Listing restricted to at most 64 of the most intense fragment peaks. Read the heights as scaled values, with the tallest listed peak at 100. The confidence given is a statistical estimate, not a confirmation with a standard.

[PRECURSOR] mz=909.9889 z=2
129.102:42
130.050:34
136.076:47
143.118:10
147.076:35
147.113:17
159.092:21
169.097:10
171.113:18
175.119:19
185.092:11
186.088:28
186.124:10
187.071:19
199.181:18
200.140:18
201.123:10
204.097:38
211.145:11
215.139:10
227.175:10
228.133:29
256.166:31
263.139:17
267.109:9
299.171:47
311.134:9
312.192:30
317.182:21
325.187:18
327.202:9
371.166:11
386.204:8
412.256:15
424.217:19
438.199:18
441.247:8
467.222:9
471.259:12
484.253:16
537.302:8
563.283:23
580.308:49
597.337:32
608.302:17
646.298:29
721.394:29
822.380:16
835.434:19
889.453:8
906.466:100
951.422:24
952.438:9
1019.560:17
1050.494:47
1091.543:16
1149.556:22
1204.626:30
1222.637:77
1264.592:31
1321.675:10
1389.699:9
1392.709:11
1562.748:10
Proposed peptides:
1) LLANNAPPDQGLINALGQ, near certain
PTMs: none
Elemental formula: C79H131N23O26
Share of listed intensity explained: 45%
Taxon: Nematostella vectensis
Observed mass: 1817.963 Da
Order taken from the database: A3-N4, N5-A6, P7-D9, Q10-G11, I13-A15
Explained peaks: 130.050 = y1-NH3 | 147.076 = y1 | 186.088 = y2-H2O | 187.071 = y2-NH3 | 199.181 = a2 | 204.097 = y2 | 227.175 = b2 | 299.171 = y3-H2O | 317.182 = y3 | 371.166 = internal ANNA | 412.256 = b4 | 438.199 = internal PPDQ | 580.308 = b6-NH3 | 597.337 = b6 | 608.302 = internal PPDQGL | 889.453 = b9-NH3 | 906.466 = b9 | 1091.543 = b11 | 1204.626 = b12 | 1222.637 = y12 | 1389.699 = y14-H2O

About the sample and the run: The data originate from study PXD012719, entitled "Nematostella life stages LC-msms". The sample was sourced from Nematostella vectensis. The digesting enzyme was trypsin. The peptides were measured on Q Exactive. Charge deconvolution was applied to those fragments whose charge was readable.